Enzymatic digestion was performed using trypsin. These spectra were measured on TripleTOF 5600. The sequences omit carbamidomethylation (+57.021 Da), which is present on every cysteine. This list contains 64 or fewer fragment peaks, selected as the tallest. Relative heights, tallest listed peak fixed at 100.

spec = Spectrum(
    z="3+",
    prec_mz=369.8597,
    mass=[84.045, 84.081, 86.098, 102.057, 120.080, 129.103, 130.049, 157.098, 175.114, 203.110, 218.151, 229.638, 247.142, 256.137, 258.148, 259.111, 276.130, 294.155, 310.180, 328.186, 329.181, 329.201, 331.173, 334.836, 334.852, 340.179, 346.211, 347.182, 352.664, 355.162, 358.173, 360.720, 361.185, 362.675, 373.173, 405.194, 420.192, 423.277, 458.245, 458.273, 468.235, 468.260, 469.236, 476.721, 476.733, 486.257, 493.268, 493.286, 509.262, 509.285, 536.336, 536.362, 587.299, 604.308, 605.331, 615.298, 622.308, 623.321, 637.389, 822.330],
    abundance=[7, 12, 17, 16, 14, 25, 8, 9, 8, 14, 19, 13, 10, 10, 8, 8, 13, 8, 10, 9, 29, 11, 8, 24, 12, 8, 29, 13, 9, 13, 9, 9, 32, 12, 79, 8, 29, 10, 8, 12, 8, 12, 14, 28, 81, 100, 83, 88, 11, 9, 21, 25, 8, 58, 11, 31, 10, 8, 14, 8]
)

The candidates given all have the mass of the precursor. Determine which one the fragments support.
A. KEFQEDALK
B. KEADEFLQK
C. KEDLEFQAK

C, that is, KEDLEFQAK. The b and y ions that match come to 2 for A, 2 for B and 9 for C.

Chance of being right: 99%
Identified fragments:
218.151 y2
346.211 y3
493.268 y4
247.142 y4^2+
622.308 y5
258.148 b2
373.173 b3
486.257 b4
615.298 b5
129.103 y1-H2O
329.181 y3-NH3
604.308 y5-H2O
355.162 b3-H2O
469.236 b4-NH3
84.045 imm(E-H2O)
84.081 imm(K-NH3)
86.098 imm(L/I)
120.080 imm(F)